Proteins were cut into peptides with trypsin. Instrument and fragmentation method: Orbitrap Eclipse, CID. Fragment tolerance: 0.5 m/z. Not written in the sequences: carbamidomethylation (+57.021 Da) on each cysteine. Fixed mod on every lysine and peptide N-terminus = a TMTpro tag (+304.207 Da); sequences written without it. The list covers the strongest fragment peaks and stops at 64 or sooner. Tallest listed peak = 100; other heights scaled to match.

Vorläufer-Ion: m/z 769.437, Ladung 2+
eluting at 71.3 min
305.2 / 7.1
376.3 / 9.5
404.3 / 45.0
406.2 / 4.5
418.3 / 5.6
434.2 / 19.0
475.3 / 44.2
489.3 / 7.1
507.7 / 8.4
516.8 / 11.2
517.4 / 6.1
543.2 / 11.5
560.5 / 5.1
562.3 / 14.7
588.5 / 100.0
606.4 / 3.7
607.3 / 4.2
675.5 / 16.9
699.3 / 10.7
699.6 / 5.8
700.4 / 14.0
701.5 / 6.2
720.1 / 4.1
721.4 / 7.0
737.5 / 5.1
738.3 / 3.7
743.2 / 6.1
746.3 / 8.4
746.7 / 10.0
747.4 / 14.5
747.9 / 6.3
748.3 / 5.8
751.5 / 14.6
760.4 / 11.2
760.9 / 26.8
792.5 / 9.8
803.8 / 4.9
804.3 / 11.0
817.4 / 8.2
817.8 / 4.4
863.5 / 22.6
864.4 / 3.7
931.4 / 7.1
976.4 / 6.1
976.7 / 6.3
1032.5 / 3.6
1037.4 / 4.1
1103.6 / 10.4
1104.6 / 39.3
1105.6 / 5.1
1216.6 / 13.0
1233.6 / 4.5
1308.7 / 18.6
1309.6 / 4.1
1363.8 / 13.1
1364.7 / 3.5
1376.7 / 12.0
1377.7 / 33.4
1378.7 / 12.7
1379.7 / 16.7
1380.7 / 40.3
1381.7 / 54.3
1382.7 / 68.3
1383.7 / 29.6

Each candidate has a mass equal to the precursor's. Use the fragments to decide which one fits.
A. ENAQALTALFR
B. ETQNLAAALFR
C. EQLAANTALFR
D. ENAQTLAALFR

Candidate C, EQLAANTALFR. Matched b and y ion counts: 10 for A, 6 for B, 17 for C and 7 for D.

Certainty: 0.99
Assignments: y_5 = 607.3, y_6 = 721.4, y_7 = 792.5, y_8 = 863.5, y_10 = 1104.6, b_1 = 434.2, b_2 = 562.3, b_3 = 675.5, b_4 = 746.3, b_5 = 817.4, b_6 = 931.4, b_7 = 1032.5, b_8 = 1103.6, b_9 = 1216.6, b_10 = 1363.8, y_2-NH3 = 305.2, y_3-NH3 = 418.3, y_4-NH3 = 489.3, a_1 = 406.2, prec-H2O++ = 760.4, y_8 M+1 = 864.4, y_10 M+1 = 1105.6, b_10 M+1 = 1364.7